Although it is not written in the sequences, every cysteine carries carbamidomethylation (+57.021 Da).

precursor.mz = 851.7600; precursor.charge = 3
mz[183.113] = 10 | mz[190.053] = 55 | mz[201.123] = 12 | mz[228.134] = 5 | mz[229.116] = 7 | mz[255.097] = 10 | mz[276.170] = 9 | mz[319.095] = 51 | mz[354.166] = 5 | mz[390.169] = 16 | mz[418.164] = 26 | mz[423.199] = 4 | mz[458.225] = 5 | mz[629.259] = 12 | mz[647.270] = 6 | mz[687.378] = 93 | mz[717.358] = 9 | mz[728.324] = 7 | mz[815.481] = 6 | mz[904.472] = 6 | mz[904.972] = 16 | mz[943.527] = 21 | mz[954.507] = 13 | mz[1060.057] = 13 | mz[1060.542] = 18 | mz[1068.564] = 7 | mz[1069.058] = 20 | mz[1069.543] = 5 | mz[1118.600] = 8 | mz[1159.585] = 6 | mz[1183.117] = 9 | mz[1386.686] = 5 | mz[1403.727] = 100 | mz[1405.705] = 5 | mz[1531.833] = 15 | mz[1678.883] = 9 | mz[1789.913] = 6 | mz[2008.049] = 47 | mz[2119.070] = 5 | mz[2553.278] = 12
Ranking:
1. (ac)-M(ox)EVQTVEFKPFTDQKPGTSGLR [high, 99%]
Molecular formula: C112H177N29O37S | Calculated mass: 2552.2581 Da | Cleavages seen: 12 of 21 | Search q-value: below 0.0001 | Species: Sordaria macrospora | Neutral mass: 2552.258 Da | Order not shown by the fragments: P10-D13, P16-R22
Ion assignments:
183.113 internal-TV-18
190.053 b1
201.123 internal-TV
228.134 internal-VQ
229.116 internal-EV
255.097 b2-64
276.170 internal-FK
319.095 b2
354.166 b3-64
390.169 a3
418.164 b3
458.225 internal-EVQT
629.259 b5-18
647.270 b5
687.378 y7
717.358 internal-PFTDQK
728.324 b6-18
815.481 y8
904.472 y16(2+)
943.527 y9
1068.564 y19(2+)
1386.686 y13-17
1403.727 y13
1531.833 y14
1678.883 y15
1789.913 y16-18
2008.049 y18
2119.070 y19-17
2553.278 p

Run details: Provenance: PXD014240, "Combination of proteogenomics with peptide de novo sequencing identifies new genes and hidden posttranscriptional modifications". The biological source of the sample is Sordaria macrospora. Peptides were generated by digestion with trypsin.